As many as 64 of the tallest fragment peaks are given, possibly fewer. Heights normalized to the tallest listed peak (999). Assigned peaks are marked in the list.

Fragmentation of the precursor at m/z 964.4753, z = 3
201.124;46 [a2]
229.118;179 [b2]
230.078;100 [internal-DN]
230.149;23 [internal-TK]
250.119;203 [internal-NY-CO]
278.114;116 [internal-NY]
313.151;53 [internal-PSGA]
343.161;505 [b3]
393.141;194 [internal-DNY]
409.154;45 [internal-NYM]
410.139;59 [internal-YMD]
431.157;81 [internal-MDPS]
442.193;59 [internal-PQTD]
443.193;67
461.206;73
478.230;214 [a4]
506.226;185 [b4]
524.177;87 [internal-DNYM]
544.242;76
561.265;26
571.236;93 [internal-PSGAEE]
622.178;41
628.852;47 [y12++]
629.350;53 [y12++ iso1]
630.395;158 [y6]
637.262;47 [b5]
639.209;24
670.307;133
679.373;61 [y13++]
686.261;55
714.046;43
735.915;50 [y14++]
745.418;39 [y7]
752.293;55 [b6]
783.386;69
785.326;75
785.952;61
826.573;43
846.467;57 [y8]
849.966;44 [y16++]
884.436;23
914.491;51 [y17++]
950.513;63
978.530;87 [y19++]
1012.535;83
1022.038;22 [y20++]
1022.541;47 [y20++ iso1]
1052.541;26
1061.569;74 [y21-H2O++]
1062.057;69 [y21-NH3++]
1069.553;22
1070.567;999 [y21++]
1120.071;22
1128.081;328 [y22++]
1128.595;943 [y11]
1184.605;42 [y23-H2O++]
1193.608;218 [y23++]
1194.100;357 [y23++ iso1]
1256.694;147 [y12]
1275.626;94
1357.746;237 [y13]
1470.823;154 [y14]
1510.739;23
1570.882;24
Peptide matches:
  IDNYMDPSGAEEVLTKGPQTDATGLIR (prob. 0.99)
Calculated monoisotopic mass: 2890.4019 Da | Intensity explained: 85% | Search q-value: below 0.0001 | Organism: Caulobacter vibrioides | Observed mass: 2890.404 Da | Stretches of unproven order: I1-D2, G9-A10, E12-V13, G17-Q19, A22-R27

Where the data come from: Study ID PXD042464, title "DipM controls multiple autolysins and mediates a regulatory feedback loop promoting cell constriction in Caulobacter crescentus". Sample source (organism): Caulobacter vibrioides. The sample: strain: NA1000 derivative; material: cells; extract: anti-FLAG co-immunoprecipitation after formaldehyde crosslinking. For digestion, trypsin was used. Instrument: Q Exactive Plus (fragmentation by HCD).